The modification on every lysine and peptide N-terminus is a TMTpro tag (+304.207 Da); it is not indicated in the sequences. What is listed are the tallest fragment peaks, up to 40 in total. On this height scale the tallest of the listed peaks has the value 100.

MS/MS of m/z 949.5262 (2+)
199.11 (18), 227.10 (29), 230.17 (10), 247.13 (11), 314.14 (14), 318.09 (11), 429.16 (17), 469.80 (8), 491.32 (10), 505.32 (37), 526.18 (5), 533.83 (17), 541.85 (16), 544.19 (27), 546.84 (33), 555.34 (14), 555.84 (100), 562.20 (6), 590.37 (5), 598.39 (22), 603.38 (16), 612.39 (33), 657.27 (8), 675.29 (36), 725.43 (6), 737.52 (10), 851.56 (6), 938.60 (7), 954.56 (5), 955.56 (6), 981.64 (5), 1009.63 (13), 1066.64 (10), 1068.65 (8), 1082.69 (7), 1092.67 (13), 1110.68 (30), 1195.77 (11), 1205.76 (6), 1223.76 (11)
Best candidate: KNSATIPESDDL (very high, 99%)
Modifications: only the fixed ones; Formula: C69[13C]14H138N16[15N]4O29; Precursor error: +4.7 ppm; Share of listed intensity explained: 45%; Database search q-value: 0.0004; Source protein: Histidine ammonia-lyase (Hal, P35492)
Matched peaks: 675.29 is y6 | 612.39 is b6²⁺ | 1110.68 is b5 | 544.19 is PESDD internal | 429.16 is PESD internal | 603.38 is b6-H2O²⁺ | 314.14 is PES internal | 1092.67 is b5-H2O | 1009.63 is b4 | 1223.76 is b6 | 1195.77 is a6 | 247.13 is y2 | 318.09 is SDD internal | 737.52 is b1 | 657.27 is y6-H2O | 1082.69 is a5 | 938.60 is b3 | 725.43 is b8²⁺ | 851.56 is b2 | 1205.76 is b6-H2O | 981.64 is a4

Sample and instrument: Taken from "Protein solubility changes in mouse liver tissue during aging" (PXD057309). Derived from Mus musculus. Sample details: run type: fraction series; material: liver; fraction: 31. enzyme=trypsin. Instrument and fragmentation method: Orbitrap Exploris 480, HCD.